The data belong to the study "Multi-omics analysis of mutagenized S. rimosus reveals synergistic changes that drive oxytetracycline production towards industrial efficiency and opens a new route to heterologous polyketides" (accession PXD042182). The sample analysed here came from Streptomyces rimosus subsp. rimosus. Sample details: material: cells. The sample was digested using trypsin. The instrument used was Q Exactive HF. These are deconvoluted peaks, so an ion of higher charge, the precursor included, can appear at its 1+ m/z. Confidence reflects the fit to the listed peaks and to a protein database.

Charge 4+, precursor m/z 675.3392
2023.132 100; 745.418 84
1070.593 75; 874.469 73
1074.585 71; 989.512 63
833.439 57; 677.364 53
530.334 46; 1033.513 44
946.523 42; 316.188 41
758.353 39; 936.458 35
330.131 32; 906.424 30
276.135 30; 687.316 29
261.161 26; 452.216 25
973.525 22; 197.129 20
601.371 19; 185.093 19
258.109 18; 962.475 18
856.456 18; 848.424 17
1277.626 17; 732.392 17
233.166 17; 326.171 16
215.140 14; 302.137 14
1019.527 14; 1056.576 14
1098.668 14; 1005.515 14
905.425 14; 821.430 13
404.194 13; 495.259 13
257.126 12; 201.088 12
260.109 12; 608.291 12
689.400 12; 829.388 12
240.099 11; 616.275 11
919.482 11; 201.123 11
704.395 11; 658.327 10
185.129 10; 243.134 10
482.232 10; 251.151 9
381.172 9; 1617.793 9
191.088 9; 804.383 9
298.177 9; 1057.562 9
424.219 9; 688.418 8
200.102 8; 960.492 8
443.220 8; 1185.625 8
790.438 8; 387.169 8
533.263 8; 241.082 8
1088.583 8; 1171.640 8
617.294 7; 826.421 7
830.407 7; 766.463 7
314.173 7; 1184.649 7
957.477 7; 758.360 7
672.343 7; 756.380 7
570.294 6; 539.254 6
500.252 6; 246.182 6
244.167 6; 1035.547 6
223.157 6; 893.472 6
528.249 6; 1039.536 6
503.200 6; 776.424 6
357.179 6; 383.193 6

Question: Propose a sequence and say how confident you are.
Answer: MQQDLAAAQQELAETPVEGSAGGGLVK
Match probability: 99%

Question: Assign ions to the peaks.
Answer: 246.18 y2 | 530.33 y6 | 601.37 y7 | 745.42 y9 | 874.47 y10 | 973.53 y11 | 1070.59 y12 | 1171.64 y13 | 260.11 b2 | 503.20 b4 | 616.28 b5 | 687.32 b6 | 758.35 b7 | 829.39 b8 | 856.46 y10-H2O | 677.36 y15-H2O²⁺ | 1033.51 y22-NH3²⁺ | 298.18 internal-TPV | 302.14 internal-AET | 314.17 internal-ELA | 326.17 internal-PVE | 357.18 internal-QDL | 383.19 internal-PVEG

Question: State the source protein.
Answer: Nucleoid-associated protein SRIMR7_18125 (SRIMR7_18125, A0ABY3Z3F3), residues 19 to 45.